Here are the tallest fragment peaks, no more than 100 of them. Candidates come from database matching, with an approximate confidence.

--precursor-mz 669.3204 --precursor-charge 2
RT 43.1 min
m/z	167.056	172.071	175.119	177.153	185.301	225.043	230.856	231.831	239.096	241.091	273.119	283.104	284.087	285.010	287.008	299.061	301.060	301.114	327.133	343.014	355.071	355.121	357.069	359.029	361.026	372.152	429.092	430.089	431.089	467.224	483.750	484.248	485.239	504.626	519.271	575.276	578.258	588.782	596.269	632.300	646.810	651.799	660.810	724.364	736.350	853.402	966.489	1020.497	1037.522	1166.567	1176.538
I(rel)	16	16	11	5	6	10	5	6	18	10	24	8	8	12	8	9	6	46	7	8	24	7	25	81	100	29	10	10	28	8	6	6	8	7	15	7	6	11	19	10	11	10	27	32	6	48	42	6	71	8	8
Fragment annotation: 175.119 (y1 +R); 467.224 (y3 +YE); 596.269 (y4 +E); 724.364 (y5 +K); 853.402 (y6 +E); 966.489 (y7 +L); 483.750 (y7^2+); 1037.522 (y8 +A); 519.271 (y8^2+); 1166.567 (y9 +E); 172.071 (b1 +[Carbamidomethyl]-N); 301.114 (b2 +E); 372.152 (b3 +A); 485.239 (b4 +L); 578.258 (y4-H2O); 1020.497 (y8-NH3); 575.276 (y9-NH3^2+); 283.104 (b2-H2O); 284.087 (b2-NH3); 355.121 (b3-NH3); 273.119 (a2); 660.810 (prec-NH3^2+); 484.248 (y7^2+ iso1)
Top hit: [Carbamidomethyl]-NEALEKEYER
Est. probability: 0.70
Could also be: NE[Carbamidomethyl]ALEKEYER (0.05); anything else (0.25)
The fragments leave the site open.
Observed mass: 1336.626 Da

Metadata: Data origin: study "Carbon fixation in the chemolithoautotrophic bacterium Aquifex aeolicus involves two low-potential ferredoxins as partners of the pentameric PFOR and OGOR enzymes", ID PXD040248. Sample from Aquifex aeolicus. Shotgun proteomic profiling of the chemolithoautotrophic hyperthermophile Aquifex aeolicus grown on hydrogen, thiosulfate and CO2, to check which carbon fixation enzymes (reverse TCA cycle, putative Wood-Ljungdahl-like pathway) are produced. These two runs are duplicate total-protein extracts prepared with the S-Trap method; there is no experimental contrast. Conditions of this sample: strain: VF5; material: cells; medium: SME mineral medium with H2/CO2 and thiosulfate; time: late exponential phase; extract: soluble fraction. The digest was prepared with trypsin. MS instrument: Q Exactive | fragmentation: HCD.